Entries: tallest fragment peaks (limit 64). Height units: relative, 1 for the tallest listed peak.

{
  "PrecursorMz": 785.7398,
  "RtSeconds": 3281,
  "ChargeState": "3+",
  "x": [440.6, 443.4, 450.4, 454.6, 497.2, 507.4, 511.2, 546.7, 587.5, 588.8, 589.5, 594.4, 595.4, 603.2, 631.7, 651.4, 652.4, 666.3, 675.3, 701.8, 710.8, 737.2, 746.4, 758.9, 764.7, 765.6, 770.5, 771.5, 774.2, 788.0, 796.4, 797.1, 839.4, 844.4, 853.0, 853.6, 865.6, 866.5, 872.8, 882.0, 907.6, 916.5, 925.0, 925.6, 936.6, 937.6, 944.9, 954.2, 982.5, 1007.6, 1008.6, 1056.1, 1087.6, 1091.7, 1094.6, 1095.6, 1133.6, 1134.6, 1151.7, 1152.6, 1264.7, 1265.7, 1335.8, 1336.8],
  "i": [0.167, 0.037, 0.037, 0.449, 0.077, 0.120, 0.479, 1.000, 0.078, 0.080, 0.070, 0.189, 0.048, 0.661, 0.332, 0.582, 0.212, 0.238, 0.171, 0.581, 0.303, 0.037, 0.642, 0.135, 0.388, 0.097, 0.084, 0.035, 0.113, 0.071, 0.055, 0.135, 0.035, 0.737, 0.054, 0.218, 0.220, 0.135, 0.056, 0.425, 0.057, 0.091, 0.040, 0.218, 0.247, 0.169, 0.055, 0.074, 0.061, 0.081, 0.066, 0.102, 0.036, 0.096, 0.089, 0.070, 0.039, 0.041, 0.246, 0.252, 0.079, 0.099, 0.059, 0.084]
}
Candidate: [+229.1629]-GPGQGSGHLAIGSAATLGSGGM[+15.9949]AR (confident, 99%)
PTMs: a TMT 6/10/11-plex tag on the N-terminus and oxidation on M22 | Chemical formula: C94[13C]4H164N31[15N]O33S | Precursor error: +0.5 ppm | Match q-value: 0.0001 | Source protein: Arf-GAP with coiled-coil, ANK repeat and PH domain-containing protein 1 (ACAP1, Q15027) | Measured neutral mass: 2354.198 Da | Residues whose order the peaks leave open: G1-G7, T16-L17, G21-R24
What each peak is: y(4) 450.4, y(5) 507.4, y(6) 594.4, y(7) 651.4, y(9) 865.6, y(10) 936.6, y(11) 1007.6, y(12) 1094.6, y(13) 1151.7, y(14) 1264.7, y(15) 1335.8, b(7) 770.5, b(8) 907.6, b(8) 2+ 454.6, b(9) 2+ 511.2, b(10) 1091.7, b(10) 2+ 546.7, b(11) 2+ 603.2, b(12) 2+ 631.7, b(13) 2+ 675.3, b(14) 2+ 710.8, b(15) 2+ 746.4, y(13)-H2O 1133.6, y(13)-NH3 1134.6, b(18)-H2O 2+ 872.8, y(6) iso1 595.4, y(7) iso1 652.4, b(7) iso1 771.5, y(9) iso1 866.5, y(10) iso1 937.6, y(11) iso1 1008.6, y(12) iso1 1095.6

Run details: The sample analysed here came from Homo sapiens. Conditions of this sample: run type: fraction series; strain: Jurkat; material: cells; health: T-cell acute lymphoblastic leukemia cell line; time: 4 hours; tmt channels: vehicle (DMSO) x3, ALV1 1 µM, ALV2 1 µM; fraction: 14. Protease used: trypsin. How were the spectra acquired? On Orbitrap Fusion Lumos, using CID. Low-resolution MS/MS; allow 0.5 m/z on fragment masses.